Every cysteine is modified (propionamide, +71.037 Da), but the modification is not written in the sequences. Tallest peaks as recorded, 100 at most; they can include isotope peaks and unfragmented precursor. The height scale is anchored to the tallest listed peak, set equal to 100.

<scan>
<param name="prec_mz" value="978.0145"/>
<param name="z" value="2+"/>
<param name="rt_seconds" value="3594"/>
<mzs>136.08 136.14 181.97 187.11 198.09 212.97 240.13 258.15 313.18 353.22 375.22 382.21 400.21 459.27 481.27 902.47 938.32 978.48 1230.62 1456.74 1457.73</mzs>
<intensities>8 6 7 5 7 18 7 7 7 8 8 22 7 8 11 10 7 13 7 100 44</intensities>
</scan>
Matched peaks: 313.18 [b3] | 382.21 [b4-H2O] | 400.21 [b4] | 459.27 [y4] | 481.27 [b5-H2O] | 902.47 [y8] | 1230.62 [y11] | 1456.74 [y13] | 1457.73 [y13 iso1]
Matches:
1) ALQSVPETQVSQLDNGLR	0.90
Mods: none; Molecular formula: C82H139N25O30; Error: +1.3 ppm; Backbone bonds with an ion: 6 of 17

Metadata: Source organism: Bos taurus. Sample details: strain: German Holstein; material: kidney cortex and medulla; medium: total mixed ration, 15% crude protein. The protease used was trypsin. Spectrometer: Q Exactive HF.